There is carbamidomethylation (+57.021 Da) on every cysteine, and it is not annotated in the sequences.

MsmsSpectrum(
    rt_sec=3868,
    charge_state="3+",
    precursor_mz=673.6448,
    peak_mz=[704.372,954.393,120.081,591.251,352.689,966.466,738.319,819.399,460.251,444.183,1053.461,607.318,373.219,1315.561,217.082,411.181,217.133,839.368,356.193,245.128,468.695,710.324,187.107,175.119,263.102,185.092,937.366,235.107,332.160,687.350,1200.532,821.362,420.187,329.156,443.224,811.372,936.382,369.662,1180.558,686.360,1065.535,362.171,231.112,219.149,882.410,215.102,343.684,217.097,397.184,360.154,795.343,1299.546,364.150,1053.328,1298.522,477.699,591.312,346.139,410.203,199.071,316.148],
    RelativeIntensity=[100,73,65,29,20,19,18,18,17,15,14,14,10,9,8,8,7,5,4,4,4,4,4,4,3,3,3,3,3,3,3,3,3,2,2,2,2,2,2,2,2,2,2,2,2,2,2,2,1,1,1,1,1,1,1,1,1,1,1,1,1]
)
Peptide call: RGDDFFTDVFDPFSPTR
Certainty: very high, 99%
Mods: none; Formula: C92H127N23O29; Calculated monoisotopic mass: 2017.9170 Da; Intensity explained: 98%; Protein match: (rape) hypothetical protein (DARMORV10_A01P16470.1, A0A816XR37); Residues: 62-78; Protein's organism: Brassica napus
Peak annotations: y(1) = 175.119 | y(3) = 373.219 | y(4) = 460.251 | y(5) = 607.318 | y(6) = 704.372 | y(6)²⁺ = 352.689 | y(7) = 819.399 | y(7)²⁺ = 410.203 | y(8) = 966.466 | y(9) = 1065.535 | y(10) = 1180.558 | b(3) = 329.156 | b(4) = 444.183 | b(5) = 591.251 | b(6) = 738.319 | b(6)²⁺ = 369.662 | b(7) = 839.368 | b(7)²⁺ = 420.187 | b(8) = 954.393 | b(8)²⁺ = 477.699 | b(9) = 1053.461 | b(10) = 1200.532 | b(11) = 1315.561 | y(3)-NH3 = 356.193 | y(4)-NH3 = 443.224 | y(6)-H2O = 686.360 | y(6)-NH3 = 687.350 | y(6)-H2O²⁺ = 343.684 | b(7)-H2O = 821.362 | b(7)-H2O²⁺ = 411.181 | b(8)-H2O = 936.382 | b(8)-NH3 = 937.366 | b(8)-H2O²⁺ = 468.695 | b(11)-NH3 = 1298.522 | a(6) = 710.324 | a(7) = 811.372 | SP internal = 185.092 | DV-CO internal = 187.107 | TD-H2O internal = 199.071 | DV internal = 215.102 | TD internal = 217.082 | FS-H2O internal = 217.097 | PF-CO internal = 217.133 | FS internal = 235.107 | PF internal = 245.128 | DF internal = 263.102 | TDV internal = 316.148 | PFS internal = 332.160 | FTD-H2O internal = 346.139 | FDP internal = 360.154 | DVF internal = 362.171 | FTD internal = 364.150 | imm. F = 120.081

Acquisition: Recorded for this sample: organism: Brassica napus; material: rapeseed protein isolate; extract: alkaline extraction, acid precipitation, soluble at pH 7.2, ultrafiltration 3 kDa. Protease: trypsin. Note that the data were acquired on Orbitrap Exploris 480 with HCD fragmentation.